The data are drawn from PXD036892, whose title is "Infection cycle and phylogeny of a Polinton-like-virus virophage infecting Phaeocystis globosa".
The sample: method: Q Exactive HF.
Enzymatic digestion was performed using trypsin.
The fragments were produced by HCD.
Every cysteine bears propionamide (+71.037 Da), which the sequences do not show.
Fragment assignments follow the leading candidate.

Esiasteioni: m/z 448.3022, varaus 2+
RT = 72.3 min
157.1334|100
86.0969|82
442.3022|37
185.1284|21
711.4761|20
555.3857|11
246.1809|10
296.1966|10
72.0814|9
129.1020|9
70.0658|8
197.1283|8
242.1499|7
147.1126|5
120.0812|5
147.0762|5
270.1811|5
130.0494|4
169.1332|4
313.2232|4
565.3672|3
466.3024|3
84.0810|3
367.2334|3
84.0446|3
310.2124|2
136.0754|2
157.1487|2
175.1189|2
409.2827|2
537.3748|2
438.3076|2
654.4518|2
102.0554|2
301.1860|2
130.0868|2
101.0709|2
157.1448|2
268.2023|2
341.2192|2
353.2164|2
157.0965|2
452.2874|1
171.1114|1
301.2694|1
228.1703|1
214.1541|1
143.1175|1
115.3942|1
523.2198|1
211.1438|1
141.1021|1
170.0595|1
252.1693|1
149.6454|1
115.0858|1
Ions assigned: imm(P) = 70.0658, imm(V) = 72.0814, imm(K-17) = 84.0810, imm(L/I) = 86.0969, y1-18 = 129.1020, y1-17 = 130.0868, LG-28 internal = 143.1175, y1 = 147.1126, GV internal = 157.0965, a2 = 157.1334, PV-28 internal = 169.1332, LG internal = 171.1114, b2 = 185.1284, PV internal = 197.1283, LP internal = 211.1438, a3 = 214.1541, y2-18 = 228.1703, b3 = 242.1499, y2 = 246.1809, LGV internal = 270.1811, PVV internal = 296.1966, VLP internal = 310.2124, a4 = 313.2232, b4 = 341.2192, GVLP internal = 367.2334, VLPV internal = 409.2827, y4 = 442.3022, y5 = 555.3857, y6 = 654.4518, y7 = 711.4761
Possible peptides:
1. ALGVLPVVK - 0.99
Mods: none
Formula: C43H78N10O10
Calculated monoisotopic mass: 894.5902 Da
Mass error: -0.4 ppm
Intensity explained: 87%
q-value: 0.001
Observed mass: 894.590 Da
Residues the ladder does not order: A1-L2, P6-V7